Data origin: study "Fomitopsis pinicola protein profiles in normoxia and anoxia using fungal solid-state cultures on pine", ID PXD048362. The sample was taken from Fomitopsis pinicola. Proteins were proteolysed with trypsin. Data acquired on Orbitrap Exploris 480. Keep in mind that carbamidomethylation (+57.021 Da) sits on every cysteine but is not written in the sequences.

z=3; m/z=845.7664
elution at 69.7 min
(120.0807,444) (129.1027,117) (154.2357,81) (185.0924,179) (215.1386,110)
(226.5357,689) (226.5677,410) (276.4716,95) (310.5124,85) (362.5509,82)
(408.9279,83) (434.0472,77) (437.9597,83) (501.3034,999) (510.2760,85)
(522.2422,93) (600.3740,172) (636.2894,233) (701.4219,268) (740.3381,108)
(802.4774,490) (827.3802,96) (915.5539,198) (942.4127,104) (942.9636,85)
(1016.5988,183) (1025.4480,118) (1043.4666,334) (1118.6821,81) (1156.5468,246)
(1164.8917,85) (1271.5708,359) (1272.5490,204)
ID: LTGTHSETSEIDFTTLTTVPGTVK [confident, 99%]
Elemental formula: C110H179N27O41
Monoisotopic mass: 2534.2752 Da
Mass error: +0.9 ppm
Share of listed intensity explained: 64%
Bond coverage: 12 of 23
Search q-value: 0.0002
Protein: Developmentally regulated GTP binding protein 1 (FOMPIDRAFT_89436, S8FNB8)
Protein positions: 83-106
Stretches of unproven order: L1-T2, G3-H5, S6-T8, S9-E10, F13-T14, P20-K24
What each peak is:
| m/z | ion |
|---|---|
| 120.08 | imm(F) |
| 129.10 | y1-H2O |
| 215.14 | b2 |
| 501.30 | y5 |
| 510.28 | b5 |
| 522.24 | b10++ |
| 600.37 | y6 |
| 636.29 | b12++ |
| 701.42 | y7 |
| 802.48 | y8 |
| 827.38 | b8 |
| 915.55 | y9 |
| 1016.60 | y10 |
| 1025.45 | b10-H2O |
| 1043.47 | b10 |
| 1156.55 | b11 |
| 1271.57 | b12 |